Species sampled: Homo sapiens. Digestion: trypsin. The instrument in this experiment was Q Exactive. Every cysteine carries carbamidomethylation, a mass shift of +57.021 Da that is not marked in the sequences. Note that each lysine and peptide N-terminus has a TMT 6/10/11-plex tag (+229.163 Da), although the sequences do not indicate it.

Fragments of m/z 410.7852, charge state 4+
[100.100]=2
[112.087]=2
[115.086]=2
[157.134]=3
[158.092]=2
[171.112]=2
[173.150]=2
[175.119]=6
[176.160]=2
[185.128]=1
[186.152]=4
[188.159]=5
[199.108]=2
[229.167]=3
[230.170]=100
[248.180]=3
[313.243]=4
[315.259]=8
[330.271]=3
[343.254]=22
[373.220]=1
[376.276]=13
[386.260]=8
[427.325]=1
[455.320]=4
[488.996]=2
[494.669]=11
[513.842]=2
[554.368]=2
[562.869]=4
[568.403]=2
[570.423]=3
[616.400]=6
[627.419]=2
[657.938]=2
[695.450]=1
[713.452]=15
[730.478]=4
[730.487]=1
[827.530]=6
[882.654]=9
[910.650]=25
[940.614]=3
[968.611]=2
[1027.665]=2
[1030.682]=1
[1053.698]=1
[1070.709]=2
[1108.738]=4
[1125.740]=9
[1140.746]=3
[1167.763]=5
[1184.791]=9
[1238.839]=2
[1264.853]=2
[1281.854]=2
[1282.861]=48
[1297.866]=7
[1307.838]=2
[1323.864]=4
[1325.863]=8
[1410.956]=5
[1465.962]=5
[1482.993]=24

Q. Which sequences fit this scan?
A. ILPKPTRK
Confidence: almost certain, 99%

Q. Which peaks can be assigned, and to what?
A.
ion	m/z
y1	376.276
y4	730.478
y6	1184.791
y7	1297.866
b1	343.254
b4	910.650
b7	1264.853
y3-NH3	616.400
y4-NH3	713.452
y5-NH3	1070.709
y6-NH3	1167.763
a1	315.259
a4	882.654
int. LPK	568.403
imm R-NH3	112.087
tag ion	230.170